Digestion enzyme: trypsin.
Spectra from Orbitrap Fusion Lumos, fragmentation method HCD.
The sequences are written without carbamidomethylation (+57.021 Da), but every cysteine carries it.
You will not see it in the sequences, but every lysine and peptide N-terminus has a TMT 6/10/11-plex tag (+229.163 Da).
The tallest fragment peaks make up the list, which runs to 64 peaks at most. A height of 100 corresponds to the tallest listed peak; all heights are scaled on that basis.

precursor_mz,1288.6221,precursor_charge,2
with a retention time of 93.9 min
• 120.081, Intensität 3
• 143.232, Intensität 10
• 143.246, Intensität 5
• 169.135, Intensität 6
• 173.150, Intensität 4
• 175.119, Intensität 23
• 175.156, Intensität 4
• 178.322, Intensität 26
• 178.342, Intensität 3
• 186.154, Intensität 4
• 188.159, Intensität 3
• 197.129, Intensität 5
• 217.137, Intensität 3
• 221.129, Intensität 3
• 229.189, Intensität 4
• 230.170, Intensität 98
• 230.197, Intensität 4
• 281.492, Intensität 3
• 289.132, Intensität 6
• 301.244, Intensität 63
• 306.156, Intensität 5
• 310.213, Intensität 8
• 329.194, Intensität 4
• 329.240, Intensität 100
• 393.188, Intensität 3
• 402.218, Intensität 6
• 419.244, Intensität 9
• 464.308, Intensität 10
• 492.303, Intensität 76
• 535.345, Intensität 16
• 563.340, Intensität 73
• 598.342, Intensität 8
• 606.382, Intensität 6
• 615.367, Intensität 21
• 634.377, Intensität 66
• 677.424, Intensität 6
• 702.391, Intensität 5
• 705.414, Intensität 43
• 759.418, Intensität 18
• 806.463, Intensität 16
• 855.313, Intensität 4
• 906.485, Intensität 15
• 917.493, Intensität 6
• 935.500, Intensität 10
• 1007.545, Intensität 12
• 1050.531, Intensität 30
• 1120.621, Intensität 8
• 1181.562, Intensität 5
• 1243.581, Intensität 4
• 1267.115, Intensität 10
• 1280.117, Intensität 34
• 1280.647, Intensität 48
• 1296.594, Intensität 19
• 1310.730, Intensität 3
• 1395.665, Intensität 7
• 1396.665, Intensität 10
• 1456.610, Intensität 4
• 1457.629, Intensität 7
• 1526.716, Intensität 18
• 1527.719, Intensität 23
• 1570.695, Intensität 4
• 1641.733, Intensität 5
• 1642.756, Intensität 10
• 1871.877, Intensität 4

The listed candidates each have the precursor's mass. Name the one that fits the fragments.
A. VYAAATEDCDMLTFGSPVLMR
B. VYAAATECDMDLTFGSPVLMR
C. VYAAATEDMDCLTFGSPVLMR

Answer: C
Looking at matched b and y ions, we get 20 for A, 18 for B and 24 for C.

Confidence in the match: 99%
Explained peaks: 120.081: imm. F, 169.135: PV-CO internal, 175.119: y1, 197.129: PV internal, 230.170: cleaved tag, 289.132: y2-NH3, 301.244: a1, 306.156: y2, 310.213: PVL internal, 329.240: b1, 402.218: y3-NH3, 419.244: y3, 464.308: a2, 492.303: b2, 535.345: a3, 563.340: b3, 598.342: y5-NH3, 606.382: a4, 615.367: y5, 634.377: b4, 702.391: y6, 705.414: b5, 759.418: y7, 806.463: b6, 906.485: y8, 917.493: b7-H2O, 935.500: b7, 1007.545: y9, 1050.531: b8, 1120.621: y10, 1181.562: b9, 1280.117: p-NH3++, 1280.647: y11, 1296.594: b10, 1395.665: y12, 1396.665: y12 isotope, 1456.610: b11, 1526.716: y13, 1527.719: y13 isotope, 1641.733: y14